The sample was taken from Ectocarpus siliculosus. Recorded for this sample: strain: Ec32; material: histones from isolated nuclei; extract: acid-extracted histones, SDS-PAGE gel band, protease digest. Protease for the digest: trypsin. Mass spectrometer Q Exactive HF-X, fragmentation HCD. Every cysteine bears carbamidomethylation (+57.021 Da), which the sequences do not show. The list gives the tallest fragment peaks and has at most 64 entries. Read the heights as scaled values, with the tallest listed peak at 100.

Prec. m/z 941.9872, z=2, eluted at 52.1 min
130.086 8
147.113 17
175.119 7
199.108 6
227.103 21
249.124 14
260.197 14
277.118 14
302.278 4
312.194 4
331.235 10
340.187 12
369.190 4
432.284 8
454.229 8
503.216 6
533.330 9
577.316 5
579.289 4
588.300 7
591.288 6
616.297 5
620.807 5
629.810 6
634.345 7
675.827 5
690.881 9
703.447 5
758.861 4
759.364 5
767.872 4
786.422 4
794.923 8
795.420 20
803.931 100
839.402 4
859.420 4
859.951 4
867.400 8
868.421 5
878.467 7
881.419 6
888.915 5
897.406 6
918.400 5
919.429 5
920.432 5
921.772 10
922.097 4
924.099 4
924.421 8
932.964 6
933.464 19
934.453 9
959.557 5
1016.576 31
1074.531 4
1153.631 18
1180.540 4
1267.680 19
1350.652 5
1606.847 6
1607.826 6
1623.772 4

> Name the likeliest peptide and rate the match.
FEPEINHGANAGLTTALK (confidence 0.99)

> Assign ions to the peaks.
803.93 (y16(2+)) | 1016.58 (y11) | 227.10 (EP internal) | 795.42 (y16-NH3(2+)) | 1267.68 (y13) | 933.46 (precursor-NH3(2+)) | 1153.63 (y12) | 147.11 (y1) | 260.20 (y2) | 249.12 (a2) | 277.12 (b2) | 340.19 (PEI internal) | 331.24 (y3) | 690.88 (y14(2+)) | 533.33 (y5) | 867.40 (b7) | 130.09 (y1-NH3) | 432.28 (y4) | 924.42 (b8) | 794.92 (y16-H2O(2+)) | 454.23 (PEIN internal) | 634.35 (y13(2+)) | 588.30 (a5) | 199.11 (EP-CO internal) | 503.22 (b4) | 591.29 (PEINH internal) | 1606.85 (y16) | 616.30 (b5) | 1350.65 (b13) | 675.83 (b13(2+)) | 959.56 (y10) | 703.45 (y7) | 577.32 (y12(2+)) | 839.40 (a7) | 1623.77 (b16) | 859.95 (y17-NH3(2+)) | 767.87 (b15-H2O(2+)) | 1180.54 (b11)

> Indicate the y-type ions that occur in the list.
y1, y2, y3, y4, y5, y7, y10, y11, y12, y13, y14 and y16.